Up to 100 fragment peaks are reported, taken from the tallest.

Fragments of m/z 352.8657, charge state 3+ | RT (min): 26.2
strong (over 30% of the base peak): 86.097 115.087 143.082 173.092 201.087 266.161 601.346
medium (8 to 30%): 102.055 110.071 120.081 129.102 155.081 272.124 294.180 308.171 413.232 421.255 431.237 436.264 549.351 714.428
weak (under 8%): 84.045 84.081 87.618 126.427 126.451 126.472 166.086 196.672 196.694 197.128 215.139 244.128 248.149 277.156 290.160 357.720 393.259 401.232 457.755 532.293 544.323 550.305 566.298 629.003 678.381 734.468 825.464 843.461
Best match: AAAELGIHKF (0.99)
PTMs: none
Molecular formula: C49H77N13O13
Monoisotopic mass: 1055.5764 Da
Precursor mass error: -1.0 ppm
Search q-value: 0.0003
Species: Sordaria macrospora
Measured neutral mass: 1055.575 Da
Order taken from the database: none
Peak identities: imm. E-H2O (84.05), imm. K-NH3 (84.08), imm. L/I (86.10), imm. E (102.06), imm. H (110.07), a2 (115.09), imm. F (120.08), b2 (143.08), y1 (166.09), int AE-CO (173.09), int AE (201.09), int HK (266.16), int AAE (272.12), y2-NH3 (277.16), y2 (294.18), int GIH (308.17), y6++ (357.72), y7-H2O++ (413.23), int LGIH (421.26), y3 (431.24), int GIHK (436.26), y8++ (457.76), y4 (544.32), y5 (601.35), y6 (714.43), y7-H2O (825.46), y7 (843.46)

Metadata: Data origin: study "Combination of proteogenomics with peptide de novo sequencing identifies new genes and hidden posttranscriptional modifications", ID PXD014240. Species: Sordaria macrospora. Sample details: strain: R19027 (wild type); genotype: wild type; genome: PRJNA391581; material: mycelium; time: 7 days; medium: BMM liquid medium; method: trypsin digestion, pH 8. The enzyme used for digestion was trypsin.